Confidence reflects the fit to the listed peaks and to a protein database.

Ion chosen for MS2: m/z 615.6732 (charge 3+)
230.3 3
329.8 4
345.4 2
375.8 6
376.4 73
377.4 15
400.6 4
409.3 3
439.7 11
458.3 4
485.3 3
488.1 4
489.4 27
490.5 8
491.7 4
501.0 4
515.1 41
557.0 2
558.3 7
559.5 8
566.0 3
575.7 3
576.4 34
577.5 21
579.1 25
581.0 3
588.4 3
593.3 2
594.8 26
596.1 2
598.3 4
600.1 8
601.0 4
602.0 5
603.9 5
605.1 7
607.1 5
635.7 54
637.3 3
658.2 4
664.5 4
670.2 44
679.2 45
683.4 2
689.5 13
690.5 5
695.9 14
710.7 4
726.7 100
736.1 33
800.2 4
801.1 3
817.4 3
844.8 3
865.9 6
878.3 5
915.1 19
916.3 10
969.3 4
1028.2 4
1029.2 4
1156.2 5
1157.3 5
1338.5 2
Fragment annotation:
376.4 → y1+
489.4 → y2+
576.4 → y3+
689.5 → y4+
345.4 → y4++
817.4 → y5+
409.3 → y5++
605.1 → y8++
637.3 → b3+
458.3 → b5++
515.1 → b6++
579.1 → b7++
635.7 → b8++
679.2 → b9++
670.2 → b9-H2O++
726.7 → b10-H2O++
377.4 → y1+ 13C
490.5 → y2+ 13C
690.5 → y4+ 13C
Sequence: [+229.1629]-EDYYDIQLSIK[+229.1629] - near certain, 99%
Chemical formula: C79[13C]8H135N15[15N]2O26 | Explained intensity: 64% | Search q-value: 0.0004

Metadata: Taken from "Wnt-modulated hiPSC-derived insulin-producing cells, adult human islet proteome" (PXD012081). The sample is from Homo sapiens. The sample: run type: fraction series; material: hiPSC-derived pancreatic endocrine cells and adult pancreatic islets (mixed in TMT pool); extract: basic pH reversed-phase peptide fraction. Cleaved with trypsin. MS instrument: Orbitrap Fusion | fragmentation: CID. Fragment m/z values are accurate only to about 0.5.